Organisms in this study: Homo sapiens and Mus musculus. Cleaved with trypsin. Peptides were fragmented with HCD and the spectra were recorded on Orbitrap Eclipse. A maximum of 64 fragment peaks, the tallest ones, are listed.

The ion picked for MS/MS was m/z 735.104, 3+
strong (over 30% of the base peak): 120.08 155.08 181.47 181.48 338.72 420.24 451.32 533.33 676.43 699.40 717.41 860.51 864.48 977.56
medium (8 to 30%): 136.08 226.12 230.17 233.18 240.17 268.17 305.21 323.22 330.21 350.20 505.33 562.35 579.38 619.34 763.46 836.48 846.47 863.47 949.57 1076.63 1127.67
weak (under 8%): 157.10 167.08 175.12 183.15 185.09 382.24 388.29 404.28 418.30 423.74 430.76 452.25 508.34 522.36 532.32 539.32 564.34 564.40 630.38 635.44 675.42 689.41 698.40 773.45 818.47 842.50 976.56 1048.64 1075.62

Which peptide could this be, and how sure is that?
{"(tmtpro)-DLPSFLVPGLPSPQK(tmtpro)": "confident"}

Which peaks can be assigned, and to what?
120.08 immonium F, 155.08 internal-PG, 157.10 internal-PS-CO, 167.08 internal-PS-H2O, 185.09 internal-PS, 226.12 internal-PQ, 268.17 internal-PGL, 305.21 cleaved tag, 330.21 y3-NH3^2, 338.72 y3^2, 382.24 y4^2, 420.24 b1, 430.76 y5^2, 451.32 y1, 452.25 internal-PGLPS, 505.33 a2, 533.33 b2, 562.35 y2-NH3, 564.34 y8^2, 579.38 y2, 630.38 b3, 676.43 y3, 689.41 a4, 699.40 b4-H2O, 717.41 b4, 763.46 y4, 836.48 a5, 842.50 y5-H2O, 846.47 b5-H2O, 860.51 y5, 864.48 b5, 949.57 a6, 977.56 b6, 1048.64 a7, 1076.63 b7, 1127.67 y8

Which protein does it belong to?
Capping protein-inhibiting regulator of actin dynamics (Cracd, Q5PR69, Mus musculus), residues 856 to 870.